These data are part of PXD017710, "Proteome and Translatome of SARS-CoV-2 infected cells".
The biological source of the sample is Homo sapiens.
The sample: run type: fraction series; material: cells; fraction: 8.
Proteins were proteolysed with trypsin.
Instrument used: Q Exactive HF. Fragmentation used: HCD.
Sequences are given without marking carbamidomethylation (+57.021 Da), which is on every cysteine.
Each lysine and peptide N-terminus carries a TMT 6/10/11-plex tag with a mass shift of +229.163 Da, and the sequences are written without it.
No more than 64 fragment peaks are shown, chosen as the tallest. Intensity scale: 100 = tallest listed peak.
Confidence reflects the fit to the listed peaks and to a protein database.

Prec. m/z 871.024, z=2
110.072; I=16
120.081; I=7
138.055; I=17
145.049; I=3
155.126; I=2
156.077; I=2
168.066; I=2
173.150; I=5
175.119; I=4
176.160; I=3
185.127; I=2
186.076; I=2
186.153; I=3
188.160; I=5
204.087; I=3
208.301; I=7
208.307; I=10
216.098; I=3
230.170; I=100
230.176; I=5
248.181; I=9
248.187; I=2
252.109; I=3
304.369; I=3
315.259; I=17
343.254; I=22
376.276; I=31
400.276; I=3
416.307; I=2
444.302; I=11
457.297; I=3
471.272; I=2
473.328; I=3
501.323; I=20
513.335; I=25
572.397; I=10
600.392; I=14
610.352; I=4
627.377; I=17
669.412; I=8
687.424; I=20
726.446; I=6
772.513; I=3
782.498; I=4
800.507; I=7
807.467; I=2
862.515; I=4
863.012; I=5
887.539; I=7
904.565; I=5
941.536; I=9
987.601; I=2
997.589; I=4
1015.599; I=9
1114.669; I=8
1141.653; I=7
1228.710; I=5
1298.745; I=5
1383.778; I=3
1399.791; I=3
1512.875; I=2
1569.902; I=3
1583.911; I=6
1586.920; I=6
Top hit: LTGVSISQVNHK
Confidence: high, 99%
Mods: only the fixed ones; Calculated mass: 1740.0300 Da; Cleavages seen: 11 of 11; Source protein: Flotillin-1 (FLOT1, O75955); Position in protein: 411-422; Species: Homo sapiens; Neutral mass: 1740.033 Da; Residues the ladder does not order: none
Peaks accounted for: 376.276 [y1 +K]; 513.335 [y2 +H]; 627.377 [y3 +N]; 726.446 [y4 +V]; 941.536 [y6 +SQ]; 471.272 [y6++]; 1141.653 [y8 +SI]; 343.254 [b1 +L]; 444.302 [b2 +T]; 501.323 [b3 +G]; 600.392 [b4 +V]; 687.424 [b5 +S]; 800.507 [b6 +I]; 887.539 [b7 +S]; 1015.599 [b8 +Q]; 1114.669 [b9 +V]; 1228.710 [b10 +N]; 610.352 [y3-NH3]; 669.412 [b5-H2O]; 782.498 [b6-H2O]; 997.589 [b8-H2O]; 315.259 [a1]; 416.307 [a2]; 473.328 [a3]; 572.397 [a4]; 772.513 [a6]; 987.601 [a8]; 862.515 [precursor-NH3++]; 216.098 [SQ internal]; 252.109 [NH internal]; 110.072 [immonium H]; 230.170 [intact tag]; 863.012 [precursor-NH3++ 13C]